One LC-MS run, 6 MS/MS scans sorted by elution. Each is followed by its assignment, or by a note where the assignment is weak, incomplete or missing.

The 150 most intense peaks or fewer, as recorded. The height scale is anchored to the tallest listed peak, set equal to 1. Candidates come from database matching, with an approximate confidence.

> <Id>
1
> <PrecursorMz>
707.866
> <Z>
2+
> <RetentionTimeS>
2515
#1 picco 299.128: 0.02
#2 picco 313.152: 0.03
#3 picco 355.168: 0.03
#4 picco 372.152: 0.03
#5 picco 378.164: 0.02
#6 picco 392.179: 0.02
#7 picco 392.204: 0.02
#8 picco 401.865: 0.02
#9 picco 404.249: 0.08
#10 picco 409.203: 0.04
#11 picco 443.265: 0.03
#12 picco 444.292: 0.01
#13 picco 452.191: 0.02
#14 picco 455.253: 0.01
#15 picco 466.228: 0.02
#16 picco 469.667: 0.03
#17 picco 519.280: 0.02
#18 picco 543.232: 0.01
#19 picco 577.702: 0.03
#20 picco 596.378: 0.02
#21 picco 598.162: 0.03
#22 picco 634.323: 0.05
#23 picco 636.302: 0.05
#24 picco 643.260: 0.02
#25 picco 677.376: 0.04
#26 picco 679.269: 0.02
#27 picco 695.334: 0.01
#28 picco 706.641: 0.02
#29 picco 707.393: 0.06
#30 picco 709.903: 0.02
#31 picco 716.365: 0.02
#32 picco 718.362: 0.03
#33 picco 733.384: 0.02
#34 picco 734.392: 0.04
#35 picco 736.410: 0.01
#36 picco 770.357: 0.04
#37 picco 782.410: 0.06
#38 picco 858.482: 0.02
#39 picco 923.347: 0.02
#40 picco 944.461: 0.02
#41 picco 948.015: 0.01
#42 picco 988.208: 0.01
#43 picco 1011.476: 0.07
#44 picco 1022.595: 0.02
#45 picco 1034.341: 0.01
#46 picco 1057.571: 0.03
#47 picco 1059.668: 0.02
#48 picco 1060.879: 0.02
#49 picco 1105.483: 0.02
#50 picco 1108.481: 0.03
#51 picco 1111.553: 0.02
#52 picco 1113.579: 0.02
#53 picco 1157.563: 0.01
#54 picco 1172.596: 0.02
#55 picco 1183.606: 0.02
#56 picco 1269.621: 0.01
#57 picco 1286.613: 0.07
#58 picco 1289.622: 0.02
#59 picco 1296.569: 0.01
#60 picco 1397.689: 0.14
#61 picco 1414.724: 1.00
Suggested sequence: KNN[Deamidated]LYVYDVASK
Match confidence: likely
Also possible: KN[Deamidated]NLYVYDVASK (unlikely)
The doubt is over which residue is modified.
Assignments (top candidate):
404.249: y4
519.280: y5
944.461: y8
1057.571: y9
1172.596: y10
1286.613: y11
634.323: b5
733.384: b6
1011.476: b8
1269.621: y11-NH3
716.365: b6-NH3
1414.724: parent

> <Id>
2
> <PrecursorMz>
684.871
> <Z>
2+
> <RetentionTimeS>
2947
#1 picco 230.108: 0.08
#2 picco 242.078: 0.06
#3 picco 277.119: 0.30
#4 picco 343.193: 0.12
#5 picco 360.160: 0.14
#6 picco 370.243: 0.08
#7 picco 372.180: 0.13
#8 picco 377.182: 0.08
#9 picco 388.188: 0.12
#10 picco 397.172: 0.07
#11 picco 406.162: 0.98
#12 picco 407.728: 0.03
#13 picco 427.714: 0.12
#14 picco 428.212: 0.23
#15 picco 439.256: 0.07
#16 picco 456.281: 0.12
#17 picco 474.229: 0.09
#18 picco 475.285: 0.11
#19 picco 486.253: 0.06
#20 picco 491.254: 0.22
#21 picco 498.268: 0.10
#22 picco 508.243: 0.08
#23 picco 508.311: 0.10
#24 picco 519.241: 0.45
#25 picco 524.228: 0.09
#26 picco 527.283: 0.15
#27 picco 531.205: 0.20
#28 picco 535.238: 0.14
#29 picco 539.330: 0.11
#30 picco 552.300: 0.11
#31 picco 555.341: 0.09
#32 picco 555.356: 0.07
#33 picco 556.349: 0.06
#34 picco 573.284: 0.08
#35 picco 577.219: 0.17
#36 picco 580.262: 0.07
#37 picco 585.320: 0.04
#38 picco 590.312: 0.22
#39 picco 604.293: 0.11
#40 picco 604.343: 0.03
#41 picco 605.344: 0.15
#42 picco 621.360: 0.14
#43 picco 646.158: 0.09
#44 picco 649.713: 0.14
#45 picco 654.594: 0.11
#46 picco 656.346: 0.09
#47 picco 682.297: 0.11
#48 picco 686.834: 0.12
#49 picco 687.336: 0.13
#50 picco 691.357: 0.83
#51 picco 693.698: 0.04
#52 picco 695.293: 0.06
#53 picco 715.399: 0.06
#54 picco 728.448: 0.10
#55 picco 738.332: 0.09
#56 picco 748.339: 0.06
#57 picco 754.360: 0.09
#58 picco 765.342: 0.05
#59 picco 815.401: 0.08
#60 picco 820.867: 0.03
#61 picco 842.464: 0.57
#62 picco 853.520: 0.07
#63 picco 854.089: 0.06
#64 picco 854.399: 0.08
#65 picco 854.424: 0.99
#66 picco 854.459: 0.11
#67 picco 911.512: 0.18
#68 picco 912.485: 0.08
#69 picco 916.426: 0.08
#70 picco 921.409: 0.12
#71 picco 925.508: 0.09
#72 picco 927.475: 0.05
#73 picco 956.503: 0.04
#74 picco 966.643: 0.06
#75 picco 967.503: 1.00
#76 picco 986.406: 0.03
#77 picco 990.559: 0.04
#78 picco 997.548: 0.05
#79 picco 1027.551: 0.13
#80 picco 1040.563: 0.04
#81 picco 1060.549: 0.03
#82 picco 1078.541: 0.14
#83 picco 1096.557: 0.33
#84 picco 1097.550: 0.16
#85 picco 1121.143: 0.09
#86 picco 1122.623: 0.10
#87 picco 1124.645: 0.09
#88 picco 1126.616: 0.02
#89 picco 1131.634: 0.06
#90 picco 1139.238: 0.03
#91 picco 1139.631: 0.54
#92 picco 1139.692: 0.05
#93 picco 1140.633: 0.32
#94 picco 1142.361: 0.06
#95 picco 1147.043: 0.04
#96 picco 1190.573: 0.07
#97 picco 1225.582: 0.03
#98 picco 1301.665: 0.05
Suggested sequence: VKDIVTADPSLPN
Match confidence: possible
Assignments:
527.283: y5
343.193: b3
456.281: b4
555.356: b5
842.464: b8
1139.631: b11
439.256: b4-NH3
1122.623: b11-NH3
1140.633: b11 isotope

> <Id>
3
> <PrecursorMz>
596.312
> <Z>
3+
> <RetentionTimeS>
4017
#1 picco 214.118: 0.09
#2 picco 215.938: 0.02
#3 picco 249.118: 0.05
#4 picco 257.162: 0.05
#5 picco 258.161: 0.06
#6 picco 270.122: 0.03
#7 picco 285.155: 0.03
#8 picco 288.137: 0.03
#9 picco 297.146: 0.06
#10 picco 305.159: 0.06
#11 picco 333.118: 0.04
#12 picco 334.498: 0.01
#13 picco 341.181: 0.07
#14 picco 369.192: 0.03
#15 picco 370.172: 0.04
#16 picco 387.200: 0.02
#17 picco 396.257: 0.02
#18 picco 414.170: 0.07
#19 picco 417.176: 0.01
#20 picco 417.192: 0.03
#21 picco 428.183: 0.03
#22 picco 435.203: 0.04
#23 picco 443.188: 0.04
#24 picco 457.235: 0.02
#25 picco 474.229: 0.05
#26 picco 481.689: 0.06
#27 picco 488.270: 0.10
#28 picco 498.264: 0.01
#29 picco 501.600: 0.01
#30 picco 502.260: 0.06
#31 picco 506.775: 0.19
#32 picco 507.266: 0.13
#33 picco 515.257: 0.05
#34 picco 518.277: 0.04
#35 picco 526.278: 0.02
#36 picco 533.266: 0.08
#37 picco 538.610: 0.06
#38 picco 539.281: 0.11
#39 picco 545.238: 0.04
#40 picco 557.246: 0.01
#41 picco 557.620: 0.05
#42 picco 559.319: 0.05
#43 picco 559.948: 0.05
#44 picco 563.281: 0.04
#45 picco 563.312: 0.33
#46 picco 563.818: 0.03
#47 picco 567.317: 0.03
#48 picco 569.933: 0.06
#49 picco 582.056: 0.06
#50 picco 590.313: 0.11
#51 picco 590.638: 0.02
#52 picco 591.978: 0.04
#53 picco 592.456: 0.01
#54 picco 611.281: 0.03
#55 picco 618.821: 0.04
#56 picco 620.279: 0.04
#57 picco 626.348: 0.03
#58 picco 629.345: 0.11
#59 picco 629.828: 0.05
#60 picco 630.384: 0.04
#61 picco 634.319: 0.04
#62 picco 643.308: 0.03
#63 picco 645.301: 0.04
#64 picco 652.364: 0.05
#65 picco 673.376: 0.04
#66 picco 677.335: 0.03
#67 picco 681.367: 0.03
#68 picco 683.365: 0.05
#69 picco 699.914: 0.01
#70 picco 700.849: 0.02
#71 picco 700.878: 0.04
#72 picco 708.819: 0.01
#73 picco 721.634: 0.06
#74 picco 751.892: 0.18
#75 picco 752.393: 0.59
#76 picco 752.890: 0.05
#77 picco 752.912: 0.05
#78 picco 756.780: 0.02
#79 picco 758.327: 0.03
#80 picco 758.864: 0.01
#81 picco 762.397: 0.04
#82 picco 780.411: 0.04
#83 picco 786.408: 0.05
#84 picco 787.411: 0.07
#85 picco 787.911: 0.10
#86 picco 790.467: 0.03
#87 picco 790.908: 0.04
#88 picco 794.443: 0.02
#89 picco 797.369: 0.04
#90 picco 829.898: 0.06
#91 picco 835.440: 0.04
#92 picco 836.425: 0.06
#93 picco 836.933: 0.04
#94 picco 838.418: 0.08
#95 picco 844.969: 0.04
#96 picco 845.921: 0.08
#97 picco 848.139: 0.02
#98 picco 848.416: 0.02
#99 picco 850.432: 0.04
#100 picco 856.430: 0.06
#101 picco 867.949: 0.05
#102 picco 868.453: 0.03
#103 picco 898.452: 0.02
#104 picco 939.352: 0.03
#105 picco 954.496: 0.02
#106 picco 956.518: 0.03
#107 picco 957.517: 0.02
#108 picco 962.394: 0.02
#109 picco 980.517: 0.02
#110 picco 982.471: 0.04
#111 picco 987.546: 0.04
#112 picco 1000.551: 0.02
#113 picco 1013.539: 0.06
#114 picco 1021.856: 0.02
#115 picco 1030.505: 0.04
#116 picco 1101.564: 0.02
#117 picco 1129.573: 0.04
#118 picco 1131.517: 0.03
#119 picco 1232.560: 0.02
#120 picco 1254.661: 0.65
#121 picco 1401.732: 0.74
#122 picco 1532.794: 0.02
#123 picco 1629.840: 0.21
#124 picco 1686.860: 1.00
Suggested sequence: VGGATFQ[Deamidated]IPMQIRPDR
Match confidence: probable
Molecular formula: C78H127N23O23S
Theoretical neutral mass: 1785.9196 Da
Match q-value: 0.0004
Assignments:
387.200: y3
506.775: y8++
563.312: y9++
1254.661: y10
1401.732: y11
751.892: y12++
787.411: y13++
214.118: b3
285.155: b4
533.266: b6
369.192: y3-H2O
370.172: y3-NH3
526.278: y4-NH3
898.452: y7-NH3
515.257: b6-H2O
257.162: a4
590.313: parent-H2O+++
590.638: parent-NH3+++
626.348: int PMQIR
563.818: y9++ isotope
787.911: y13++ isotope

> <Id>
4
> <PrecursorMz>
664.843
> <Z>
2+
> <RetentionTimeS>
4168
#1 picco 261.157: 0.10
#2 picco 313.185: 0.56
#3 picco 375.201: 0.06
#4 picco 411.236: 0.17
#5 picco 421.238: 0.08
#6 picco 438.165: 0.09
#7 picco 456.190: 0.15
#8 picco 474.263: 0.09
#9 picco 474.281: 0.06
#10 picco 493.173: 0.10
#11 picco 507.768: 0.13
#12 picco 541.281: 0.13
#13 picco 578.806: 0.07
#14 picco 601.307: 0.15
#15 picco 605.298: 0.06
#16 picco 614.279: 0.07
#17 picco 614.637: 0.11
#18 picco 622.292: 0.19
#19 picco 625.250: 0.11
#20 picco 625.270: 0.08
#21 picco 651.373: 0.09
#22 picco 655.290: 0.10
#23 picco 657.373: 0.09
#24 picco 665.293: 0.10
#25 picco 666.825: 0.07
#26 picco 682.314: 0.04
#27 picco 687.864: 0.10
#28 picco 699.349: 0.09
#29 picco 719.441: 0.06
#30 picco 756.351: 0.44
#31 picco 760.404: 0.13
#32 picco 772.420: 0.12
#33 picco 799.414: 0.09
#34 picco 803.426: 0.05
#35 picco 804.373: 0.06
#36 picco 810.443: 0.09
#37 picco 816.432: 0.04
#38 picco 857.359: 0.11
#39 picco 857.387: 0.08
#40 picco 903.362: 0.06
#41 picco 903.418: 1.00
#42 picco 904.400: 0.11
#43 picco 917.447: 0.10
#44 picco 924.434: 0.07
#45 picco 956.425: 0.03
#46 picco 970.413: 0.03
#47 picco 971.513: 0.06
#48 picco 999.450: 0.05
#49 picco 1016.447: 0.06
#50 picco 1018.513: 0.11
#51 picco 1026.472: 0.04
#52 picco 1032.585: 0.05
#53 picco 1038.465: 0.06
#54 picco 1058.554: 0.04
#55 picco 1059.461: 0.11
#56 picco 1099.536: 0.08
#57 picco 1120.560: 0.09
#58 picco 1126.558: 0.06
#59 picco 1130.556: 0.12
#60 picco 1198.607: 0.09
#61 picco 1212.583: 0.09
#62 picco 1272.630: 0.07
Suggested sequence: VVNLFTEDHAAL
Match confidence: confident
Molecular formula: C60H93N15O19
Theoretical neutral mass: 1327.6772 Da
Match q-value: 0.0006
Cleavage: one end was not made by the enzyme
Assignments:
411.236: y4
756.351: y7
903.418: y8
1130.556: y10
313.185: b3
803.426: b7
1126.558: b10
1212.583: y11-NH3
657.373: b6-NH3
375.201: int NLF

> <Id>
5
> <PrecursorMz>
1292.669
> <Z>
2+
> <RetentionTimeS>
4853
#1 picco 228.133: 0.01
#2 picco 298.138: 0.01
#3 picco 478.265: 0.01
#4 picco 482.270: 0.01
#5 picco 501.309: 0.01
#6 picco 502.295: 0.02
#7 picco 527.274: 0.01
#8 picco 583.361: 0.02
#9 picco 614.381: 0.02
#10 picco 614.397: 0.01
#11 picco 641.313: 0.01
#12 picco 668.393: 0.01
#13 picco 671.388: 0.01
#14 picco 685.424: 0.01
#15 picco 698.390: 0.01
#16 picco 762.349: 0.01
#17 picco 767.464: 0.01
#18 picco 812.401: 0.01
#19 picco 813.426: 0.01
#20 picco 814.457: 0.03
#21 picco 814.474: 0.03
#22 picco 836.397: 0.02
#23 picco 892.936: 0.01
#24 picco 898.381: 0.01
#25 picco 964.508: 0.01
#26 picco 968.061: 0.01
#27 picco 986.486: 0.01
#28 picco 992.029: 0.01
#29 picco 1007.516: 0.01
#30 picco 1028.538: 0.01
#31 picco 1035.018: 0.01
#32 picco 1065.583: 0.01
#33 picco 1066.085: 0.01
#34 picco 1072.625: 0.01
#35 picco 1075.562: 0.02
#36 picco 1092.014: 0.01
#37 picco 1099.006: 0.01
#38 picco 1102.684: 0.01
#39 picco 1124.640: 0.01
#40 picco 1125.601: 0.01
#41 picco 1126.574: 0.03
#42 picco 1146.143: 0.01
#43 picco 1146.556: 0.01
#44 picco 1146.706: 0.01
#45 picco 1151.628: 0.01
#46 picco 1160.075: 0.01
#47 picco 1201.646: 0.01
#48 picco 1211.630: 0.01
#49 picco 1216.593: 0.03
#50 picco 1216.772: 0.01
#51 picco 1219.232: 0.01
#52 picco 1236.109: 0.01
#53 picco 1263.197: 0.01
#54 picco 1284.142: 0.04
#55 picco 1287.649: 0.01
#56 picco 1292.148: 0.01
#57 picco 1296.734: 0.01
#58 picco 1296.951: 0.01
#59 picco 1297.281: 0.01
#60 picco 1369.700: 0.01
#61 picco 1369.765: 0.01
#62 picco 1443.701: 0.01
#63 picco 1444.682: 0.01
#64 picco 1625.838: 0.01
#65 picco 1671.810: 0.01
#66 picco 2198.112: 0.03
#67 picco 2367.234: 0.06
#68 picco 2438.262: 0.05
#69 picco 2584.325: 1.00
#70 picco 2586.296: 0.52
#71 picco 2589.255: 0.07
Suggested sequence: LNNIKDNFDAAPEAASVEALIGLAQ
Match confidence: probable
Molecular formula: C113H182N30O39
Theoretical neutral mass: 2583.3180 Da
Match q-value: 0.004
Cleavage: one end was not made by the enzyme
Assignments:
501.309: y5
614.381: y6
685.424: y7
814.474: y8
1625.838: y17
1236.109: y24++
228.133: b2
583.361: b5
698.390: b6
1216.593: b11
1671.810: b16
836.397: b16++
2367.234: b23
2438.262: b24
668.393: y7-NH3
1124.640: y12-H2O
1125.601: y12-NH3
1284.142: parent-NH3++
2584.325: parent

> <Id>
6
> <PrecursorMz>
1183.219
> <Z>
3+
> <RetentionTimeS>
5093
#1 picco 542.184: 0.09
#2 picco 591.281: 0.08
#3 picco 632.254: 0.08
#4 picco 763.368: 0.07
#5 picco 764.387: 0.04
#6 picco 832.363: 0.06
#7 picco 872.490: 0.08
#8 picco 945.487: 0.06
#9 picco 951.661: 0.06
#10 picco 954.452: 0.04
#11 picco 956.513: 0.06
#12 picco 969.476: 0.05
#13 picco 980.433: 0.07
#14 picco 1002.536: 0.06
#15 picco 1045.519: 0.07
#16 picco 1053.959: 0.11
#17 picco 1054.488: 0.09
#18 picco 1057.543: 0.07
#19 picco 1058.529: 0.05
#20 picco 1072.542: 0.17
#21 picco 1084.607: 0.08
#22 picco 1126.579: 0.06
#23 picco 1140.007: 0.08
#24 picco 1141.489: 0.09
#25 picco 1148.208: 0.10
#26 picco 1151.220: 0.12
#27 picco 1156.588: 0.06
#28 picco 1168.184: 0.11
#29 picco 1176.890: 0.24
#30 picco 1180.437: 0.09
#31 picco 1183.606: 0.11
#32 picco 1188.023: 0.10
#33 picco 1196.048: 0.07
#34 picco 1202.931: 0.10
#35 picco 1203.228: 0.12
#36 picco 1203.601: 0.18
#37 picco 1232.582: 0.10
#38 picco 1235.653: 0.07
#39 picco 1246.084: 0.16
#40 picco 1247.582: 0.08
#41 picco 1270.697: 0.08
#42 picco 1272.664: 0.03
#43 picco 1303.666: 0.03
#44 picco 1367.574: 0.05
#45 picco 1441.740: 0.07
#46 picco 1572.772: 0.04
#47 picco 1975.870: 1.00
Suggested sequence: AIGQSNEMLIVIDGMPINN[Deamidated]GNNTNDGTTAQSSGGR
Match confidence: unlikely
Also possible: AIGQSNEMLIVIDGMPIN[Deamidated]NGNNTNDGTTAQSSGGR (unlikely); AIGQSNEMLIVIDGMPINNGN[Deamidated]NTNDGTTAQSSGGR (unlikely); AIGQSNEMLIVIDGMPINNGNN[Deamidated]TNDGTTAQSSGGR (unlikely)
The doubt is over which residue is modified.
Assignments (top candidate):
591.281: y6
763.368: y8
1975.870: y20
1053.959: y21++
1246.084: y25++
1057.543: b10
1156.588: b11
1441.740: b14
1572.772: b15
1188.023: y24-NH3++

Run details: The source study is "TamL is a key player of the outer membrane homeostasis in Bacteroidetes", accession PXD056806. Derived from Flavobacterium johnsoniae. Sample conditions: medium: CYE medium. Cleaved with trypsin. Instrument = timsTOF Pro.